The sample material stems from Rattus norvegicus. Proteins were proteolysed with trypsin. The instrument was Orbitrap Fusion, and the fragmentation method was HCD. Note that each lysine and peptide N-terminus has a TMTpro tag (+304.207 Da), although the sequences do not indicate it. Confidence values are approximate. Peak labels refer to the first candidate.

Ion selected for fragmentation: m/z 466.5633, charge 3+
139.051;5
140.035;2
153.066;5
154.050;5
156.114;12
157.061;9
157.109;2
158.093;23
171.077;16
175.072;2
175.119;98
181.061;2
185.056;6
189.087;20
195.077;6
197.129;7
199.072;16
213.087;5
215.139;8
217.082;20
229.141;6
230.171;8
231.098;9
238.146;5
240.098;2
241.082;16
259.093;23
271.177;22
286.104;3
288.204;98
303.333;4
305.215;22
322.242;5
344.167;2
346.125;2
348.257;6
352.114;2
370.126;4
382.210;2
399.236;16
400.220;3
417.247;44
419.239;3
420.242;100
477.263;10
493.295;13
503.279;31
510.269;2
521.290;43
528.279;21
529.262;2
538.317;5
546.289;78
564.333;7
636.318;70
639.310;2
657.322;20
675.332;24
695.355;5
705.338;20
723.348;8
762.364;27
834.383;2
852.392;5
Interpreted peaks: y1 +R (175.119); y2 +I (288.204); y3 +E (417.247); y4 +E (546.289); y5 +E (675.332); y6 +S (762.364); b1 +D (420.242); b2 +T (521.290); b3 +D (636.318); b4 +S (723.348); b5 +E (852.392); y1-H2O (157.109); y1-NH3 (158.093); y2-NH3 (271.177); y3-H2O (399.236); y3-NH3 (400.220); y4-H2O (528.279); y4-NH3 (529.262); y5-H2O (657.322); b2-H2O (503.279); b4-H2O (705.338); b5-H2O (834.383); a2 (493.295); a4 (695.355); internal TD-CO (189.087); internal TD-H2O (199.072); internal TD (217.082); internal EE-CO (231.098); internal EE-H2O (241.082); internal EE (259.093); internal SEE (346.125); whole tag (305.215)
Leading candidate: DTDSEEEIR [99%]
Precursor error: +2.7 ppm
Intensity explained: 84%
Bonds covered: 8 of 8
Measured neutral mass: 1396.668 Da
Order not shown by the fragments: none